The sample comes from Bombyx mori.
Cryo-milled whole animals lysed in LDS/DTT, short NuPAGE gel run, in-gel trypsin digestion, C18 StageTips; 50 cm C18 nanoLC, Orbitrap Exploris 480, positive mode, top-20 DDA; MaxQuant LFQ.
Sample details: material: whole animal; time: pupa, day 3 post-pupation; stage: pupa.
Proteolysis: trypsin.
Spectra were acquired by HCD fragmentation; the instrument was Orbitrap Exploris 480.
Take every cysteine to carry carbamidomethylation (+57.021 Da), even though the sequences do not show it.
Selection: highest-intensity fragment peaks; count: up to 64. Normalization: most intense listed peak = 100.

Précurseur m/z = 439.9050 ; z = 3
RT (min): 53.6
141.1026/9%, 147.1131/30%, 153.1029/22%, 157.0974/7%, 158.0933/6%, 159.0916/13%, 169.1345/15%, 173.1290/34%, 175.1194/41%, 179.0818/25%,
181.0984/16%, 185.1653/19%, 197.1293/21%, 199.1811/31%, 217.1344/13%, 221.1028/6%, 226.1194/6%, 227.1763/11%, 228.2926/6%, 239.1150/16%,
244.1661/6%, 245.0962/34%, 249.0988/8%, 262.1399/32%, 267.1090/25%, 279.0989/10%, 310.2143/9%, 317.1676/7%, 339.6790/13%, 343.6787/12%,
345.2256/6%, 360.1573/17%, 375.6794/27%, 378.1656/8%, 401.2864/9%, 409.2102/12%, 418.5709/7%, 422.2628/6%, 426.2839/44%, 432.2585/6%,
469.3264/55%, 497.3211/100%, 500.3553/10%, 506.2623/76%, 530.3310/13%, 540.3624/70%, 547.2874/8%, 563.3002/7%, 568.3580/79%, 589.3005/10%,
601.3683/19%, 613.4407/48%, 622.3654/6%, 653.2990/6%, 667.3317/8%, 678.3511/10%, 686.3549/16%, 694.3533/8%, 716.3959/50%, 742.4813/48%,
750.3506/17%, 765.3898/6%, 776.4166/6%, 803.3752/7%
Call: RVLGAAPM[Oxidation]PFDK
Confidence: firm, 99%
Monoisotopic mass: 1316.6911 Da; Neutral mass: 1316.693 Da
Peak labels: 147.1131: y(1) | 262.1399: y(2) | 343.6787: y(6)-CH4SO(2+) | 360.1573: int. PFD | 375.6794: y(6)(2+) | 409.2102: y(3) | 418.5709: precursor-CH4SO(3+) | 426.2839: b(4) | 469.3264: a(5) | 497.3211: b(5) | 506.2623: y(4) | 540.3624: a(6) | 568.3580: b(6) | 589.3005: y(5)-CH4SO | 653.2990: y(5) | 686.3549: y(6)-CH4SO | 750.3506: y(6) | 803.3752: y(7)-H2O
Probable co-eluting peptide: YDAELIR, charge 2, m/z 440.23; its peaks: 175.1194: y(1) | 279.0989: b(2) | 401.2864: y(3) | 530.3310: y(4) | 601.3683: y(5) | 716.3959: y(6)